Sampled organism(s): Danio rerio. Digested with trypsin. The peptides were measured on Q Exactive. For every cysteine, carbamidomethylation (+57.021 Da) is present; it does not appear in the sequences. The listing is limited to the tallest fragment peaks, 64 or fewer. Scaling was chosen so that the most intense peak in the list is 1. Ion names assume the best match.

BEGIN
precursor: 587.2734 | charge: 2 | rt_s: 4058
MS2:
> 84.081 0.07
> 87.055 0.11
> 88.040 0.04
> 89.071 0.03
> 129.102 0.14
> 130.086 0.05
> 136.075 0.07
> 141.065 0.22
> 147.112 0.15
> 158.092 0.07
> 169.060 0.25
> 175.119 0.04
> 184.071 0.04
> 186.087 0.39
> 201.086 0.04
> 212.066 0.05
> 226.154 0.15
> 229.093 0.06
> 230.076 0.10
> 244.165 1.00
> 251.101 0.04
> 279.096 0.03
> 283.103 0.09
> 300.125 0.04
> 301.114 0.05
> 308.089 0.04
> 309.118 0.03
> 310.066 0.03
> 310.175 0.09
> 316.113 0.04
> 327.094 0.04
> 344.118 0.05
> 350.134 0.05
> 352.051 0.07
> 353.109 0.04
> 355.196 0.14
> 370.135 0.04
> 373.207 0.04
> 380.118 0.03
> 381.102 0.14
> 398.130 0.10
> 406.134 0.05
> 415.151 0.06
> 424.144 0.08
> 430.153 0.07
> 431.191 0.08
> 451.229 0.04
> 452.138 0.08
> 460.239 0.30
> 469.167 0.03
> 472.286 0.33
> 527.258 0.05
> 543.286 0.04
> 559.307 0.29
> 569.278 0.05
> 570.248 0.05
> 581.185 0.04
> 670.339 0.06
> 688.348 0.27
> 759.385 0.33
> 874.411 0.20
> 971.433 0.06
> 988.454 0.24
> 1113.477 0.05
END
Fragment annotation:
244.165  y2
186.087  b2
759.385  y7
460.239  y4
559.307  y5
688.348  y6
169.060  b2-17
988.454  y9
874.411  y8
226.154  y2-18
147.112  y1
129.102  y1-18
355.196  y3-18
87.055  imm. N
230.076  int(ND)
398.130  b4-17
283.103  b3-17
84.081  imm. K-17
158.092  a2
430.153  int(NDAE)
229.093  int(NN)
971.433  y9-17
670.339  y6-18
415.151  b4
130.086  y1-17
344.118  int(NND)
301.114  int(NDA)
300.125  b3
88.040  imm. D
316.113  int(DAE)
201.086  int(AE)
373.207  y3
469.167  b5-17
Sequences that fit:
1. ANNDAEVSEPK, probability 99%
Modified residues: none | Calculated monoisotopic mass: 1172.5309 Da | Matched intensity: 71% | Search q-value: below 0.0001 | From protein: Non-histone chromosomal protein HMG-like (hmgn1b, A0A0R4IBX9)